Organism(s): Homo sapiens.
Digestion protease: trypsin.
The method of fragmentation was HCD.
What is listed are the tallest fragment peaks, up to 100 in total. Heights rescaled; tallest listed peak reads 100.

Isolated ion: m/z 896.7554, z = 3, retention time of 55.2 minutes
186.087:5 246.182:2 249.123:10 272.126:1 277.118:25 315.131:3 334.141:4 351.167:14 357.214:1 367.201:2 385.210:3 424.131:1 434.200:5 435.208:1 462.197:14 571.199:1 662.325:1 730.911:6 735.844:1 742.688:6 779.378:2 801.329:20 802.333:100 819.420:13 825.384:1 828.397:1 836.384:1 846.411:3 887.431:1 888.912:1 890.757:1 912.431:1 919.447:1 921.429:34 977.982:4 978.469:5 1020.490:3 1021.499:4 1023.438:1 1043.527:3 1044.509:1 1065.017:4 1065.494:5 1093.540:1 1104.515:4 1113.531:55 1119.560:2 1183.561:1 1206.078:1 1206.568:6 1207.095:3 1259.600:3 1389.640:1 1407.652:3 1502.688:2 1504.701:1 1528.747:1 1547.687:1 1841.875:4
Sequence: FEGQPSSLPLENETDSHPSSSNTVK via the M+1 peak
Est. probability: 0.90
Chemical formula: C113H175N31O45; Calculated mass: 2686.2358 Da; Residues whose order the peaks leave open: F1-E2, P9-E11, N12-E13, T14-D15, S16-H17, P18-T23, V24-K25
Peak identities: 186.087: GQ internal; 246.182: y2; 249.123: a2; 272.126: PSS internal; 277.118: b2; 315.131: EGQ internal; 334.141: b3; 385.210: PSSL internal; 462.197: b4; 819.420: y8; 828.397: b8-H2O; 846.411: b8; 890.757: precursor-NH3+++; 912.431: y17-H2O++; 921.429: y17++; 977.982: y18++; 1021.499: y19++; 1043.527: y10; 1065.017: y20++; 1104.515: y21-H2O++; 1113.531: y21++; 1206.078: y23++; 1259.600: y12; 1502.688: y14; 1841.875: y17